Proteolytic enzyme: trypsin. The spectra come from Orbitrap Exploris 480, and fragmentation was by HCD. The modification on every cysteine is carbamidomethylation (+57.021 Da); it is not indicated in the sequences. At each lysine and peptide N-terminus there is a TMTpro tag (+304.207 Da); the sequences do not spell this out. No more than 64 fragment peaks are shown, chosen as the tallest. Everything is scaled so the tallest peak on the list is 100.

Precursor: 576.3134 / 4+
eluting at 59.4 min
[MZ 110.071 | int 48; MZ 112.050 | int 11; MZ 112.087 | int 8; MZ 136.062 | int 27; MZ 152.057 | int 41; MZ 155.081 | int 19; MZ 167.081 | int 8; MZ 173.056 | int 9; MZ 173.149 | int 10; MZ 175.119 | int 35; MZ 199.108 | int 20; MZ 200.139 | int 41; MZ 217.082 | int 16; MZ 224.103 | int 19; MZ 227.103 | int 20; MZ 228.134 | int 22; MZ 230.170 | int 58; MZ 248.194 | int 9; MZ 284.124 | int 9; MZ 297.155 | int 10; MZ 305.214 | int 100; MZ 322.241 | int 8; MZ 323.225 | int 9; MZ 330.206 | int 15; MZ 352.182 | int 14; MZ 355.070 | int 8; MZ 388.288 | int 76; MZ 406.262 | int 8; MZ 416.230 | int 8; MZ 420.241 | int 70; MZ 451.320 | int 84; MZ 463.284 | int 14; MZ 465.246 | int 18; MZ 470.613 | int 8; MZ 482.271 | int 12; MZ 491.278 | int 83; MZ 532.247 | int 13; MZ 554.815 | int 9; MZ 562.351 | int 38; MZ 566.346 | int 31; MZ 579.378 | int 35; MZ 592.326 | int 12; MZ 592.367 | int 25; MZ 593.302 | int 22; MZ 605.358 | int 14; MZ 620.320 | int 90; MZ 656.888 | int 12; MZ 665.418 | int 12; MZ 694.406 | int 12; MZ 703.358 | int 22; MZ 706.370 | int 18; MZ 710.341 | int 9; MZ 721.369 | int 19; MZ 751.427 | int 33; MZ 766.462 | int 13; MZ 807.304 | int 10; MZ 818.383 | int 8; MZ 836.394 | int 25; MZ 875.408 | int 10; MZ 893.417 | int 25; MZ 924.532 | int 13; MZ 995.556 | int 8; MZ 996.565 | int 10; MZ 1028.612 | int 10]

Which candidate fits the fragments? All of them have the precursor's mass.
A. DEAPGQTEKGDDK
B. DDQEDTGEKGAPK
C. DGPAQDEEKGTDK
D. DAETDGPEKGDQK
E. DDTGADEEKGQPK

D. b and y ion matches: 4 for A, 2 for B, 3 for C, 13 for D and 2 for E.

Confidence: high, 99%
What each peak is:
* 451.320 = y1
* 579.378 = y2
* 694.406 = y3
* 751.427 = y4
* 592.367 = y5^2
* 656.888 = y6^2
* 470.613 = y7^3
* 420.241 = b1
* 491.278 = b2
* 620.320 = b3
* 721.369 = b4
* 836.394 = b5
* 893.417 = b6
* 562.351 = y2-NH3
* 703.358 = b4-H2O
* 818.383 = b5-H2O
* 875.408 = b6-H2O
* 463.284 = a2
* 592.326 = a3
* 155.081 = internal GP
* 173.056 = internal DG
* 199.108 = internal PE-CO
* 217.082 = internal TD
* 227.103 = internal PE
* 284.124 = internal GPE
* 605.358 = internal KGD
* 305.214 = intact tag